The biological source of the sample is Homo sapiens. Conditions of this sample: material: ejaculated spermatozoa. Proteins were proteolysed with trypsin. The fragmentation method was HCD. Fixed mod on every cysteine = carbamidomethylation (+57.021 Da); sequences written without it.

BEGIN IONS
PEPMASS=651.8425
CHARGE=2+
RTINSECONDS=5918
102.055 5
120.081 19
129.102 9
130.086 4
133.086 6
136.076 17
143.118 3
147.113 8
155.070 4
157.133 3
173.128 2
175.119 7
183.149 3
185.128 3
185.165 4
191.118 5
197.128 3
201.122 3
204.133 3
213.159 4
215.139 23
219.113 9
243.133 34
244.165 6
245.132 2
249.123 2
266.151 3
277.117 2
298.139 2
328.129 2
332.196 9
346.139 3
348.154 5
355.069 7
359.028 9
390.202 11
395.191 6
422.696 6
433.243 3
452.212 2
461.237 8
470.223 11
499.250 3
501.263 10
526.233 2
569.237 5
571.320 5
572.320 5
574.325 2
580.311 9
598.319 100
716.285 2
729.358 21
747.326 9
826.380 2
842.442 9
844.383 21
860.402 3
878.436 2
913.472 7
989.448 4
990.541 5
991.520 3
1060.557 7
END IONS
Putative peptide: LEFALMPPAEGK (prob. 99%)
Elemental formula: C60H95N13O17S | Share of listed intensity explained: 67% | Cleavages seen: 8 of 11 | Taxon: Homo sapiens | Measured neutral mass: 1301.670 Da
Annotated peaks:
y1 147.113
y2 204.133
y5 501.263
y6 598.319
y7 729.358
y8 842.442
y9 913.472
y10 1060.557
b2 243.133
b3 390.202
b4 461.237
b5 574.325
y1-H2O 129.102
y1-NH3 130.086
y6-H2O 580.311
a2 215.139
a4 433.243
AL-CO internal 157.133
AL internal 185.128
FA-CO internal 191.118
FA internal 219.113
LM internal 245.132
EF-CO internal 249.123
PPA internal 266.151
EF internal 277.117
PAE internal 298.139
FAL internal 332.196
EFA internal 348.154
PPAE internal 395.191
PPAEG internal 452.212
imm. E 102.055
imm. F 120.081